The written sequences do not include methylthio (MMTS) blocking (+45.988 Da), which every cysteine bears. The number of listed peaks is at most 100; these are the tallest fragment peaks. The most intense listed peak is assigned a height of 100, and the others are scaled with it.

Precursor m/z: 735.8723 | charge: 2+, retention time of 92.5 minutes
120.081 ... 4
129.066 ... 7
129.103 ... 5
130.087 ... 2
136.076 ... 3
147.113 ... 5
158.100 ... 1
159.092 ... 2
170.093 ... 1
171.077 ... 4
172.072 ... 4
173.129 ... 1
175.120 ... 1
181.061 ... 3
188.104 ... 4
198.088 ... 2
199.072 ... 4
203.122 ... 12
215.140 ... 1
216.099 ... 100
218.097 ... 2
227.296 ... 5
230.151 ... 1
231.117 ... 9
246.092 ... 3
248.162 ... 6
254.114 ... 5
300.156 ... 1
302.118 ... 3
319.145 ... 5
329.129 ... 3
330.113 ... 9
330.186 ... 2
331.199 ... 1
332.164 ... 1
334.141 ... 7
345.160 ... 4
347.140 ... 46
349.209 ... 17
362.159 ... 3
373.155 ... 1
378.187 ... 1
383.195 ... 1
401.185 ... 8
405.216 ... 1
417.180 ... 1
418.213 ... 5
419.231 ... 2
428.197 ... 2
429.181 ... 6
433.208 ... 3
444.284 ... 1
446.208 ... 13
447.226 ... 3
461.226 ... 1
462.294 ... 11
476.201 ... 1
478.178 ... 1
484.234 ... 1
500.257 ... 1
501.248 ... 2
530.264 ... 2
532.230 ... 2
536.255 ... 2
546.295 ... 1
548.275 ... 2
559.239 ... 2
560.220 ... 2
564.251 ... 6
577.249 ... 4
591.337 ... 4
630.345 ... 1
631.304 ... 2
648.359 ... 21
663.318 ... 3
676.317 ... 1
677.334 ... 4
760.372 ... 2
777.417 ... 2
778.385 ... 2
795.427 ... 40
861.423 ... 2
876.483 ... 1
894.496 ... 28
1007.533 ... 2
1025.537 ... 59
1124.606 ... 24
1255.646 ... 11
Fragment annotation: [(147.113, "y1+"), (248.162, "y2+"), (349.209, "y3+"), (462.294, "y4+"), (591.337, "y5+"), (648.359, "y6+"), (795.427, "y7+"), (894.496, "y8+"), (1025.537, "y9+"), (1124.606, "y10+"), (1255.646, "y11+"), (216.099, "b2+"), (347.140, "b3+"), (446.208, "b4+"), (577.249, "b5+"), (676.317, "b6+"), (129.103, "y1-H2O+"), (130.087, "y1-NH3+"), (230.151, "y2-H2O+"), (331.199, "y3-H2O+"), (444.284, "y4-H2O+"), (630.345, "y6-H2O+"), (777.417, "y7-H2O+"), (876.483, "y8-H2O+"), (1007.533, "y9-H2O+"), (198.088, "b2-H2O+"), (199.072, "b2-NH3+"), (329.129, "b3-H2O+"), (330.113, "b3-NH3+"), (428.197, "b4-H2O+"), (429.181, "b4-NH3+"), (559.239, "b5-H2O+"), (560.220, "b5-NH3+"), (188.104, "a2+"), (319.145, "a3+"), (418.213, "a4+"), (203.122, "internal MV-CO"), (215.140, "internal IT"), (218.097, "internal NM-CO"), (231.117, "internal MV"), (246.092, "internal NM"), (300.156, "internal GEI"), (330.186, "internal VMV"), (334.141, "internal FGE"), (345.160, "internal NMV"), (362.159, "internal MVM"), (378.187, "internal MVF"), (433.208, "internal VFGE"), (447.226, "internal FGEI"), (461.226, "internal MVMV"), (476.201, "internal NMVM"), (120.081, "F immonium")]
First choice: TNMVMVFGEITTK [99%]
Modified residues: none
Molecular formula: C64H107N15O20S2
Calculated mass: 1469.7258 Da
Mass error: +2.9 ppm
Share of listed intensity explained: 85%
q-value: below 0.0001

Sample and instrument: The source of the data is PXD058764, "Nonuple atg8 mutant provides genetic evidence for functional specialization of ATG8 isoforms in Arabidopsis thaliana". The sample comes from Arabidopsis thaliana. Sample details: strain: Col-0; material: seedlings, 7-day-old; extract: streptavidin pull-down of biotinylated proteins, on-bead trypsin digest. The proteins were cleaved with trypsin. Instrument used: Orbitrap Exploris 480. Fragmentation used: HCD.